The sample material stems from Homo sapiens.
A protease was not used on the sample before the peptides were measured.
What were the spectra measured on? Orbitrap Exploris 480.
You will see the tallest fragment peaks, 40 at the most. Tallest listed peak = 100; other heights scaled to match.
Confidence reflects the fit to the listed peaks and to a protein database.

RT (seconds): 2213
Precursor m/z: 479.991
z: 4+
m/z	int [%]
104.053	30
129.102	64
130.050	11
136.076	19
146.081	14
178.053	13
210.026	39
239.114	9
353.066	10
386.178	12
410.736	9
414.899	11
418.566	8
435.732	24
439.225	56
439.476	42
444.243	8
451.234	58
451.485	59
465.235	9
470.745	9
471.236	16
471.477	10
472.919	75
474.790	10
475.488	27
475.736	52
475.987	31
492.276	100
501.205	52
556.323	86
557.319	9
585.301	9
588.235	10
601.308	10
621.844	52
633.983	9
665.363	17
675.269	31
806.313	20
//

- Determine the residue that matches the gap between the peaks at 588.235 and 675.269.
  The peaks are 87.034 apart, matching serine (S) with residue mass 87.032.

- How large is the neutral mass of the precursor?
  Using (m/z − 1.00728) × 4, the mass is 1915.935 Da.

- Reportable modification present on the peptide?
  None.

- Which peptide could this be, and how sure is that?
  DNRDSSMKLSFRARAY - 99%

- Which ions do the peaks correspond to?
  104.053 is imm(M), 136.076 is imm(Y), 386.178 is b3, 414.899 is y10 3+, 435.732 is y7 2+, 451.234 is y15 4+, 451.485 is y15 4+ isotope, 472.919 is y12 3+, 475.488 is prec-H2O 4+, 475.736 is prec-NH3 4+, 475.987 is prec-NH3 4+ isotope, 492.276 is y8 2+, 501.205 is b4, 556.323 is y9 2+, 588.235 is b5, 601.308 is y15 3+, 621.844 is y10 2+, 665.363 is y11 2+, 675.269 is b6, 806.313 is b7